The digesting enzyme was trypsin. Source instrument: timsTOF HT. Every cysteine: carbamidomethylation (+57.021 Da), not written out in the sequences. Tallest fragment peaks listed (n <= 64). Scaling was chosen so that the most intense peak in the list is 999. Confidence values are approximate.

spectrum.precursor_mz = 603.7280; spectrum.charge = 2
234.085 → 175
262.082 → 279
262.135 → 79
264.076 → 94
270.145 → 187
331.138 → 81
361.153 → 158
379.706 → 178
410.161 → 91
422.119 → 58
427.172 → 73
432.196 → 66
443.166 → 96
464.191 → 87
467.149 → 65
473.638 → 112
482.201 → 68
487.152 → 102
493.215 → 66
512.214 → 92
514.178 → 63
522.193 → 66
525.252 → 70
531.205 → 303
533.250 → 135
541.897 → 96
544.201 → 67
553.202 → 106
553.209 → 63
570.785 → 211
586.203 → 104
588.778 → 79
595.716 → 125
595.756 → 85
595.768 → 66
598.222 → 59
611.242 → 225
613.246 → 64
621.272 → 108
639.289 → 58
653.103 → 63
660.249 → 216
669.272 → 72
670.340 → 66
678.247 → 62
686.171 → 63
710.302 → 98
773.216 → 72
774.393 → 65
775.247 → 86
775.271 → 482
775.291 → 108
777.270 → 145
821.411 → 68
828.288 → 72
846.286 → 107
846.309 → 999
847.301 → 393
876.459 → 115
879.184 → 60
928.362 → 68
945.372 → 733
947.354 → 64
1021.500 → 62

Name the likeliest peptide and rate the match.
#1 TCVADESHAGC [0.99]

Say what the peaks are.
{"b2": 262.082, "b3": 361.153, "b4": 432.196, "y9-H2O²⁺": 464.191, "y5": 531.205, "y10-H2O²⁺": 544.201, "y10²⁺": 553.209, "y6": 660.249, "y7": 775.271, "y8-H2O": 828.288, "y8": 846.309, "y9": 945.372}

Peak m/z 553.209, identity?
m/z: 553.209 | Ion: y10²⁺ | Description: the last 10 residues (CVADESHAGC), charge 2+

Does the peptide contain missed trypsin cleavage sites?
Zero missed sites.